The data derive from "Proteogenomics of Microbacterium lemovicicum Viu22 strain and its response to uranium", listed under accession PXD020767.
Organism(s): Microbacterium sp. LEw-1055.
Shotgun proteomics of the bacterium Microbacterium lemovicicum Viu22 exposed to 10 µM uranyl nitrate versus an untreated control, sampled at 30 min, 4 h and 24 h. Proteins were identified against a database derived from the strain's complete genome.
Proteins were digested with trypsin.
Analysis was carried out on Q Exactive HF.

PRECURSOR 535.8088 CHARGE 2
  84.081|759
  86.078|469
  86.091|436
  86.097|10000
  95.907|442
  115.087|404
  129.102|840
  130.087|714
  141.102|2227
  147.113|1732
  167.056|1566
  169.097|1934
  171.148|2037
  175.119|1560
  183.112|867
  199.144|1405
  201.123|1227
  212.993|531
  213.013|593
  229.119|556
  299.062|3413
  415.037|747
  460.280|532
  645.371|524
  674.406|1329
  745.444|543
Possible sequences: {"IDPATIEALK": "99%"}
PTMs: none; Chemical formula: C48H83N11O16; Share of listed intensity explained: 60%; Bond coverage: 5 of 9; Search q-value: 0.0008; Order not fixed by the main ion series: I1-D2, T5-I6, E7-L9
Identified fragments: {"immonium K-NH3": 84.081, "immonium L/I": 86.097, "y1-H2O": 129.102, "y1-NH3": 130.087, "int PA-CO": 141.102, "y1": 147.113, "int PA": 169.097, "a2": 201.123, "b2": 229.119, "y4": 460.280, "y6": 674.406, "y7": 745.444}